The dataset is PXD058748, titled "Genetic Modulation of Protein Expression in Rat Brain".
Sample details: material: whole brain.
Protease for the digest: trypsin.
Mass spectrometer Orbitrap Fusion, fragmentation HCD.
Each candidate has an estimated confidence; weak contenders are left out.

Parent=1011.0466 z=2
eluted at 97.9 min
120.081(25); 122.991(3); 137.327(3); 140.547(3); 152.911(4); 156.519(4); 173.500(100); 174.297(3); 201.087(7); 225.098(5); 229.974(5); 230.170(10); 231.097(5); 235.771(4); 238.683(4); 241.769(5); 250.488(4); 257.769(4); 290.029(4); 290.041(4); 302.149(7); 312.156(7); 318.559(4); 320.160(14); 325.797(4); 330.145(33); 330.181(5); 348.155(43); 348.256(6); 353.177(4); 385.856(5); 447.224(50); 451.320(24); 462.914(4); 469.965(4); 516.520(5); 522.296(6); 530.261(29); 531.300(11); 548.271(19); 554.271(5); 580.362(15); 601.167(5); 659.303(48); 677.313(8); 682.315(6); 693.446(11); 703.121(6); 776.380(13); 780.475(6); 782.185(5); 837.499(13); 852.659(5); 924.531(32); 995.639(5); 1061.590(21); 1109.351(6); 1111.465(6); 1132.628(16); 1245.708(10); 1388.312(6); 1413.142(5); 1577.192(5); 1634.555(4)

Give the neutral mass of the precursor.
It is 2020.079 Da, since (m/z − 1.00728) × 2 gives that value.

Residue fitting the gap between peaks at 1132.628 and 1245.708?
The peaks are 113.080 apart, matching leucine or isoleucine (L/I) with residue mass 113.084.

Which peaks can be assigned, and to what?
y_1 +K(+304.21) 451.320, y_2 +E 580.362, y_3 +L 693.446, y_4 +S 780.475, y_5 +G 837.499, y_6 +S 924.531, y_7 +H 1061.590, y_8 +A 1132.628, y_9 +L 1245.708, b_2 +(+42.01)-AS 201.087, b_3 +F 348.155, b_4 +V 447.224, b_5 +T 548.271, b_6 +E 677.313, b_7 +V 776.380, b_3-18 330.145, b_5-18 530.261, b_6-18 659.303, a_3 320.160, internal HS 225.098, internal TE 231.097, imm. F 120.081

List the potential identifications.
(+42.01)-ASFVTEVLAHSGSLEK(+304.21)
Certainty: confident

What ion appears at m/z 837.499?
The ion y_5 accounts for m/z 837.499: the last 5 residues (GSLEK), charge 1+.

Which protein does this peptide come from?
Centromere/kinetochore protein zw10 homolog (Zw10, Q4V8C2), residues 2 to 17.

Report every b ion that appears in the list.
b2, b3, b4, b5, b6 and b7.

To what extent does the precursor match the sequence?
Calc. m/z 1011.0474, error -0.7 ppm.